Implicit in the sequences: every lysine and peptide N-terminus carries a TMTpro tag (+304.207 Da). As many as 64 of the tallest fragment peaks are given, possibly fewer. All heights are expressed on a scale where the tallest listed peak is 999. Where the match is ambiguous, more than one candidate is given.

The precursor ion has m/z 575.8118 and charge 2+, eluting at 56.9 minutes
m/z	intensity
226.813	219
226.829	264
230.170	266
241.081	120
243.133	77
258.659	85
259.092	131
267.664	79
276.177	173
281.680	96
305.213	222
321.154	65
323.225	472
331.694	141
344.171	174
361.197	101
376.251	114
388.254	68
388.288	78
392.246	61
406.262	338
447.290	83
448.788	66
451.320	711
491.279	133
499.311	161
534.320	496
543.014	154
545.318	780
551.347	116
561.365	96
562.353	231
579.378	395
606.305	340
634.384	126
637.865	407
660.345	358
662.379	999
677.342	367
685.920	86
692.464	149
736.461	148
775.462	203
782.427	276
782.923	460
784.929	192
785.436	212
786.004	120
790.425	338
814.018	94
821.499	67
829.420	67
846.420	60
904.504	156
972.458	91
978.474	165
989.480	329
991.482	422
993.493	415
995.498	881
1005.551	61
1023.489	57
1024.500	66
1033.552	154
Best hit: ADDALWR
Est. probability: 95%
Other possibilities: none found
Modifications: only the fixed ones; Formula: C45[13C]7H80N12[15N]2O15; Monoisotopic mass: 1149.6103 Da; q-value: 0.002; Precursor neutral mass: 1149.609 Da; Order not fixed by the main ion series: W6-R7
Assigned peaks:
* 305.213 = cleaved tag
* 344.171 = y2-NH3
* 361.197 = y2
* 376.251 = b1
* 491.279 = b2
* 545.318 = y4
* 606.305 = b3
* 660.345 = y5
* 677.342 = b4
* 790.425 = b5
Probable second peptide in the scan: TQQIEELQK (3+, m/z 575.67): y1 451.320, b2 534.320, y2 579.378, b3 662.379, y3 692.464, b4 775.462, y4 821.499, b5 904.504, b6 1033.552

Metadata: Peptides were produced with trypsin as the protease. Instrument used: Orbitrap Fusion Lumos.